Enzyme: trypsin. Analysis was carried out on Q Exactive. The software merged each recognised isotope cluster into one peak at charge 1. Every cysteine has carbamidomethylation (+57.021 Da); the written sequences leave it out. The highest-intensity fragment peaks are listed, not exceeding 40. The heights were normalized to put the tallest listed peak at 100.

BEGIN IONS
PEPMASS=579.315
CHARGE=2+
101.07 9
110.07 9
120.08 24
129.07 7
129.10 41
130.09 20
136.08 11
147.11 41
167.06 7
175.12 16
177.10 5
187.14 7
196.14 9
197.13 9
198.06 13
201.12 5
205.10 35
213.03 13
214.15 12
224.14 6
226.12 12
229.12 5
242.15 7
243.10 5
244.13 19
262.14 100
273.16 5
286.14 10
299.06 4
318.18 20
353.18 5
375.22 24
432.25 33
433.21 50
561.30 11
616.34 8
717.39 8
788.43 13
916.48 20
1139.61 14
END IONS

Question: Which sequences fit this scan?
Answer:
#1 QLQATAEQIR	probable, 95%

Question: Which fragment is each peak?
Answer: 175.12 (y1), 616.34 (y5), 717.39 (y6), 788.43 (y7), 916.48 (y8), 242.15 (b2), 224.14 (b2-H2O), 353.18 (b3-NH3), 101.07 (a1), 214.15 (a2)

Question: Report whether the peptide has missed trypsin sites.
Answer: There are none.